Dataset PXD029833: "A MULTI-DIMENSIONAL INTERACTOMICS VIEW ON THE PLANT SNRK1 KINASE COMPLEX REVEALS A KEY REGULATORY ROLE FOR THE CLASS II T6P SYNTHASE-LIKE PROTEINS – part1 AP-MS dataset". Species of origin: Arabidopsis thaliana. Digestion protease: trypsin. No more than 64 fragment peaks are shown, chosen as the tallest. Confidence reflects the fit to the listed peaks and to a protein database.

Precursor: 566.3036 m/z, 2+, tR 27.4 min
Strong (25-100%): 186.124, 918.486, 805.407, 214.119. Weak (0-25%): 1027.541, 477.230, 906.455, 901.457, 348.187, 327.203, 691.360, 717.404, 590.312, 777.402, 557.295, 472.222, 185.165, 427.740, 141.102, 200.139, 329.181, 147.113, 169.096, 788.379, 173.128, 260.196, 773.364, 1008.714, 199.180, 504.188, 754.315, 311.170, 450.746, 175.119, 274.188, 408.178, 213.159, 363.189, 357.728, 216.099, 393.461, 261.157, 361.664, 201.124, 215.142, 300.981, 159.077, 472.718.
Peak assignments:
147.113  y1
261.157  y2
348.187  y3
477.230  y4
590.312  y5
691.360  y6
805.407  y7
918.486  y8
214.119  b2
327.203  b3
788.379  y7-NH3
901.457  y8-NH3
450.746  y8-H2O^2+
186.124  a2
557.295  p-H2O^2+
185.165  internal VI-CO
213.159  internal VI
216.099  internal NT
311.170  internal INT-H2O
329.181  internal INT
Ranked matches:
#1 NVINTIESNK	secure
Elemental formula: C47H82N14O18
Calculated mass: 1130.5932 Da
Mass error: -0.4 ppm
Share of listed intensity explained: 67%
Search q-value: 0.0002
Order not shown by the fragments: N1-V2